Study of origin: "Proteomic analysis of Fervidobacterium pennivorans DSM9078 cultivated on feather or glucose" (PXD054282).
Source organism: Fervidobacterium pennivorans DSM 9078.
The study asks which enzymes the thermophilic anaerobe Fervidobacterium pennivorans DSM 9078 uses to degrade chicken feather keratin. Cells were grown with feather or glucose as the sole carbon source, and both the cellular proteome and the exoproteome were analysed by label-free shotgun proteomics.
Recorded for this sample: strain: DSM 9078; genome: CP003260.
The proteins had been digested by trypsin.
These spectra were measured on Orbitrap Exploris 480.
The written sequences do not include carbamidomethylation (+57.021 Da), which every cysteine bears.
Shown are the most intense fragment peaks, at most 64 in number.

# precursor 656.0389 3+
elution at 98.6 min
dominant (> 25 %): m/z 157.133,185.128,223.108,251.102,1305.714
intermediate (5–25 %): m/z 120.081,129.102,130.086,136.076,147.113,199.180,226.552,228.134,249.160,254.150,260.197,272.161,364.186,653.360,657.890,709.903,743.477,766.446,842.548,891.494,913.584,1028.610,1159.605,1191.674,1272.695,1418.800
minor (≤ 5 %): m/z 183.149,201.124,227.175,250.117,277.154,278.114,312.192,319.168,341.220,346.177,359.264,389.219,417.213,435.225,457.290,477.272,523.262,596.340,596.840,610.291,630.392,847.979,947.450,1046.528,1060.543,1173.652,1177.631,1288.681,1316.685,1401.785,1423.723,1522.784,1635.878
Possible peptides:
1. AISYIINYDAVIRDVLK (99%)
Monoisotopic mass: 1965.0935 Da
Share of listed intensity explained: 87%
Bond coverage: 14 of 16
Organism: Fervidobacterium pennivorans
Neutral mass: 1965.095 Da
Order taken from the database: A1-I2, R13-D14
Fragment matches:
- 147.11: y1
- 260.20: y2
- 359.26: y3
- 630.39: y5
- 743.48: y6
- 842.55: y7
- 913.58: y8
- 1028.61: y9
- 1191.67: y10
- 596.34: y10 2+
- 1305.71: y11
- 653.36: y11 2+
- 1418.80: y12
- 709.90: y12 2+
- 766.45: y13 2+
- 847.98: y14 2+
- 891.49: y15 2+
- 185.13: b2
- 272.16: b3
- 435.23: b4
- 129.10: y1-H2O
- 130.09: y1-NH3
- 1173.65: y10-H2O
- 1288.68: y11-NH3
- 1401.79: y12-NH3
- 254.15: b3-H2O
- 417.21: b4-H2O
- 157.13: a2
- 199.18: int(II-CO)
- 201.12: int(IS)
- 223.11: int(SY-CO)
- 227.18: int(II)
- 228.13: int(IN)
- 249.16: int(YI-CO)
- 250.12: int(NY-CO)
- 251.10: int(SY)
- 277.15: int(YI)
- 278.11: int(NY)
- 341.22: int(IIN)
- 346.18: int(ISY-H2O)
- 364.19: int(ISY)
- 477.27: int(ISYI)
- 136.08: Y immonium
- 596.84: y10 2+ M+1